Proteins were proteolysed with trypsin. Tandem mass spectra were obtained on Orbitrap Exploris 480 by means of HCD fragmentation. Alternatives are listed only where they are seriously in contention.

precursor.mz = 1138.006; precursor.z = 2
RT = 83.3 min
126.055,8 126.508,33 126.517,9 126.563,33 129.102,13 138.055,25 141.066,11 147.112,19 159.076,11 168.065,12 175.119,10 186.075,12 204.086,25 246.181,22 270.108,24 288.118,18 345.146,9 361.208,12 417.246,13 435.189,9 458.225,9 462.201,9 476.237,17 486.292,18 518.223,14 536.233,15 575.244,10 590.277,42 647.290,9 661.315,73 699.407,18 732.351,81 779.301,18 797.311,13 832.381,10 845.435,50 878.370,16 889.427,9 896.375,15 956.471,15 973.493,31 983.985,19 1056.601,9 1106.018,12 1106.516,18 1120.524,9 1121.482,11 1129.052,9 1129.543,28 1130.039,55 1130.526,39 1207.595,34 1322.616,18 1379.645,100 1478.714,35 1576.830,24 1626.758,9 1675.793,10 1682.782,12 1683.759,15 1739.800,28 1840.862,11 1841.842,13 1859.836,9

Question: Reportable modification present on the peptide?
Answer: Yes. Modification(s): oxidation on M8.

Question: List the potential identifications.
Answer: GTEFTGGM(+15.99)VGDAYQLAANDDVK
Chance of being right: 0.99
Other possibilities: none found

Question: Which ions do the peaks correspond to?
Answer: [(1379.645, "y13"), (732.351, "y7"), (661.315, "y6"), (845.435, "y8"), (590.277, "y5"), (1478.714, "y14"), (1207.595, "y11"), (973.493, "y9"), (1739.800, "y17"), (270.108, "b3-H2O"), (246.181, "y2"), (147.112, "y1"), (1106.516, "parent-CH4SO++ iso1"), (288.118, "b3"), (1322.616, "y12"), (779.301, "b8-H2O"), (476.237, "y4"), (878.370, "b9-H2O"), (956.471, "y9-NH3"), (536.233, "b5"), (896.375, "b9"), (518.223, "b5-H2O"), (797.311, "b8"), (129.102, "y1-H2O"), (361.208, "y3"), (1682.782, "y16"), (1106.018, "parent-CH4SO++"), (159.076, "b2"), (141.066, "b2-H2O"), (832.381, "b9-CH4SO"), (575.244, "b6-H2O"), (1675.793, "y17-CH4SO"), (435.189, "b4"), (458.225, "y4-H2O")]

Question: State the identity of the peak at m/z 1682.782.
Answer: The signal at m/z 1682.782 is annotated y16: the last 16 residues (GMVGDAYQLAANDDVK), charge 1+.